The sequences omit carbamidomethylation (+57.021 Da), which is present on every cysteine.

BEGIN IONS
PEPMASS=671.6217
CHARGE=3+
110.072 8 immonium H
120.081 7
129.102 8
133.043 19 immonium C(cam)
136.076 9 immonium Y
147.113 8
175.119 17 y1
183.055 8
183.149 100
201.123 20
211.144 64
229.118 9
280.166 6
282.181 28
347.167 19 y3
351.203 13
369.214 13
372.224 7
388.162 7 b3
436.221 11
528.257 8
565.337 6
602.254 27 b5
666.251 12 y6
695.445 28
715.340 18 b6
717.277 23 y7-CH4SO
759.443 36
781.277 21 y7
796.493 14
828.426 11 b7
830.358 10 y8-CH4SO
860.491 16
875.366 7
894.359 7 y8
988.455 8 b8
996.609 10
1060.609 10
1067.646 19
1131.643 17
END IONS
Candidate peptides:
1. YSHVDLICMIDGM(+15.99)DGDR (prob. 99%)
PTMs: oxidation on M13
Elemental formula: C82H129N23O30S3
Theoretical neutral mass: 2011.8438 Da
Intensity explained: 31%
Cleavages seen: 10 of 16
Residues the ladder does not order: Y1-H3, V4-D5, G12-D14, G15-D16

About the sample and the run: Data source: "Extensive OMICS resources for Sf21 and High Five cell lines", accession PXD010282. Species listed for the study: Spodoptera frugiperda and Trichoplusia ni. Recorded for this sample: strain: Sf21; material: cells; extract: tryptic peptides, high pH reversed-phase prefractionated; method: MaxQuant Andromeda peak list, HCD FTMS. Cleaved with trypsin. Where isotope peaks gave a fragment's charge, it was converted to its singly charged m/z.